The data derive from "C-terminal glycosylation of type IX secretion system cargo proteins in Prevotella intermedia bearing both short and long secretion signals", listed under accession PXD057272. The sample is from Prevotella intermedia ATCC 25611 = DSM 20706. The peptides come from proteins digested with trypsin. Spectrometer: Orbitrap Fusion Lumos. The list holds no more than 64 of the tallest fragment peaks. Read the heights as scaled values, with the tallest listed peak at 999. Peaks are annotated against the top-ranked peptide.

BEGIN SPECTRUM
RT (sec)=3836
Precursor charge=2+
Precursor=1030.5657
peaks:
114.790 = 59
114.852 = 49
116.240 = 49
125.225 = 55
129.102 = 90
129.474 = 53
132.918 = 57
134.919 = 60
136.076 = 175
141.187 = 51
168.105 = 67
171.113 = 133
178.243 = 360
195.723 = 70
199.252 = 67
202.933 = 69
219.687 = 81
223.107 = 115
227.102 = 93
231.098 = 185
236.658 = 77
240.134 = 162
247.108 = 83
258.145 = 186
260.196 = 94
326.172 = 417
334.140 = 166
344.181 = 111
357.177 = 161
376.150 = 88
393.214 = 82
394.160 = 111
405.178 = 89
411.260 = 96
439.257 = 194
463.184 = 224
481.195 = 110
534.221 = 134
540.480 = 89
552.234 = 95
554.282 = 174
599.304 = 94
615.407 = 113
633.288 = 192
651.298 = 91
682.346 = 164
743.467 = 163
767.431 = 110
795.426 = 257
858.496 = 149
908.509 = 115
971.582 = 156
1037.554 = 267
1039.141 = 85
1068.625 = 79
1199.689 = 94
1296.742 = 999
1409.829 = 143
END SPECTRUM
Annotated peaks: 260.196 [y2], 615.407 [y5], 743.467 [y6], 858.496 [y7], 971.582 [y8], 1199.689 [y10], 1296.742 [y11], 1409.829 [y12], 171.113 [b2], 258.145 [b3], 651.298 [b6], 129.102 [y1-H2O], 240.134 [b3-H2O], 633.288 [b6-H2O], 326.172 [int PEV], 344.181 [int TEI], 357.177 [int IDQ], 376.150 [int YTE-H2O], 394.160 [int YTE], 439.257 [int IPEV], 481.195 [int SYTE], 554.282 [int PEVID], 682.346 [int PEVIDQ], 136.076 [immonium Y]
Suggested sequence: VASYTEIPEVIDQLLEIK (very high)
Calculated mass: 2059.1089 Da